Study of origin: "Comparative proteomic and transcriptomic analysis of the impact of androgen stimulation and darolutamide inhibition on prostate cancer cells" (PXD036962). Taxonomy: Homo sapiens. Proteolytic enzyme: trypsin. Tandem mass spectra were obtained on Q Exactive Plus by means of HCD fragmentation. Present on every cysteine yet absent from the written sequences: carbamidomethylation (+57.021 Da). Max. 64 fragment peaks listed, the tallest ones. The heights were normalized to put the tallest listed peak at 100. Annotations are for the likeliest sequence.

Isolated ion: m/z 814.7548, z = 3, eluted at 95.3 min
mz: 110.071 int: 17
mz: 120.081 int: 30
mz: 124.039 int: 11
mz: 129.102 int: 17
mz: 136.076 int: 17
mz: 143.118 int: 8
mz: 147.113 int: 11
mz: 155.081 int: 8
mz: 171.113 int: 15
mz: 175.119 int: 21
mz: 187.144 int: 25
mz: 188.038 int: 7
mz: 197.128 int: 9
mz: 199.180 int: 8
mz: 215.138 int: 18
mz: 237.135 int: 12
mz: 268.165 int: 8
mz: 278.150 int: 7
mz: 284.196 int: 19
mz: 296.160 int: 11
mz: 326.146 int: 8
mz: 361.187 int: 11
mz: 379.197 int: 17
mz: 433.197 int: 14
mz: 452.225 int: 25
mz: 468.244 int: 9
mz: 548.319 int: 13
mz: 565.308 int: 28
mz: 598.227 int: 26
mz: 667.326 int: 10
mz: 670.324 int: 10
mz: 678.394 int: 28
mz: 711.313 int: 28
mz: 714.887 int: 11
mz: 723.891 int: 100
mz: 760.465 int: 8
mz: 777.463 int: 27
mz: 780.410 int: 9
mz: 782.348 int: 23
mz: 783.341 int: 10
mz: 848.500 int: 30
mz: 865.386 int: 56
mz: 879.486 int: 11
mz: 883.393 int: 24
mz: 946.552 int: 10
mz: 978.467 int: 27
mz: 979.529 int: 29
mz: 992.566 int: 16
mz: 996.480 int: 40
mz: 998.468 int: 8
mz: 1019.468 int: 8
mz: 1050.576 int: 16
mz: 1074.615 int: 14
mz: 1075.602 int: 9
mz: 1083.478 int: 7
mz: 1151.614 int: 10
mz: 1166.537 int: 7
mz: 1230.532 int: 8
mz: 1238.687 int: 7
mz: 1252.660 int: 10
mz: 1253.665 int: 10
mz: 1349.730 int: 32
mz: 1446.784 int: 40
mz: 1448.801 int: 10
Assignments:
- 110.071: H immonium
- 136.076: Y immonium
- 143.118: int(AV-CO)
- 171.113: int(AV)
- 175.119: y1
- 187.144: int(TL-CO)
- 197.128: int(TL-H2O)
- 215.138: int(TL)
- 237.135: b2
- 278.150: int(PPT-H2O)
- 284.196: int(AVL)
- 296.160: int(PPT)
- 433.197: b8-H2O++
- 452.225: y3
- 468.244: int(PPTTA)
- 565.308: y4
- 598.227: b5
- 678.394: y5
- 711.313: b6
- 714.887: y13-H2O++
- 723.891: y13++
- 777.463: y6
- 782.348: b7
- 848.500: y7
- 865.386: b8-H2O
- 883.393: b8
- 978.467: b9-H2O
- 979.529: y8
- 996.480: b9
- 1050.576: y9
- 1151.614: y10
- 1252.660: y11
- 1253.665: y11 isotope
- 1349.730: y12
- 1446.784: y13
Likeliest peptide: HVDMDLATLPPTTAMAVLLYNR
Probability: 99%
Chemical formula: C108H176N28O32S2
Monoisotopic mass: 2441.2447 Da
Precursor mass error: -0.9 ppm
Protein: Integrator complex subunit 8 (INTS8, Q75QN2)
Species: Homo sapiens
Precursor neutral mass: 2441.243 Da
Apparently also in the isolation window: GM[+15.9949]GGAFVLVLYDEIK [z=2] - y1 147.113, y5 667.326, y6 780.410, y7 879.486, y8 992.566